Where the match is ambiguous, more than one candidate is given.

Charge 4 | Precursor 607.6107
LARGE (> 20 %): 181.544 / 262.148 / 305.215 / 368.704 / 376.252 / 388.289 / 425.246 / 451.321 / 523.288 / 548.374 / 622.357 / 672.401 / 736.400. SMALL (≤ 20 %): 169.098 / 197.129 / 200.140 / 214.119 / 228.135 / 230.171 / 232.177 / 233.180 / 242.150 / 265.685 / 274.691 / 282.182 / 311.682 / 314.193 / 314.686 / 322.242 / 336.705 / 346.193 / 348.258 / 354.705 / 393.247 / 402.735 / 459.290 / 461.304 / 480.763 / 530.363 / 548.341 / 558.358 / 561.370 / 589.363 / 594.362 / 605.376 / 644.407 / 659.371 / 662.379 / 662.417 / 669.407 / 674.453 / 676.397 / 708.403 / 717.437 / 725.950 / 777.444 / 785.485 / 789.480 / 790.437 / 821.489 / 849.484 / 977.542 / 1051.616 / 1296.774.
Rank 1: (+304.21)-AM(+15.99)VNLQIQK(+304.21)DNPK(+304.21)
Certainty: 99%
PTMs: a TMTpro tag on the N-terminus, oxidation on M2, a TMTpro tag on K9 and a TMTpro tag on K13; Molecular formula: C88[13C]21H186N22[15N]6O30S; Calculated mass: 2426.4137 Da; Mass error: -0.0 ppm; Explained intensity: 69%; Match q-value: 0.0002; Protein match: CDGSH iron-sulfur domain-containing protein 1 (Cisd1, Q91WS0); Location: 43-55; Species: Mus musculus; Precursor neutral mass: 2426.414 Da; Stretches of unproven order: none
Peak annotations:
m/z 200.140: NL-CO internal
m/z 214.119: VN internal
m/z 228.135: NL internal
m/z 242.150: LQ internal
m/z 274.691: y2(2+)
m/z 305.215: cleaved tag
m/z 348.258: a1
m/z 376.252: b1
m/z 451.321: y1
m/z 459.290: b2-CH4SO
m/z 523.288: b2
m/z 530.363: y2-H2O
m/z 548.341: K(+304.21)D internal
m/z 548.374: y2
m/z 558.358: b3-CH4SO
m/z 561.370: QK(+304.21) internal
m/z 594.362: a3
m/z 605.376: y5(2+)
m/z 622.357: b3
m/z 644.407: y3-H2O
m/z 662.379: K(+304.21)DN internal
m/z 662.417: y3
m/z 669.407: y6(2+)
m/z 672.401: b4-CH4SO
m/z 674.453: IQK(+304.21) internal
m/z 676.397: QK(+304.21)D internal
m/z 708.403: a4
m/z 717.437: y7-NH3(2+)
m/z 725.950: y7(2+)
m/z 736.400: b4
m/z 777.444: y4
m/z 785.485: b5-CH4SO
m/z 789.480: IQK(+304.21)D internal
m/z 790.437: QK(+304.21)DN internal
m/z 821.489: a5
m/z 849.484: b5
m/z 977.542: b6

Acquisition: Biological source: Mus musculus. The sample was digested using trypsin. Recorded on Orbitrap Fusion.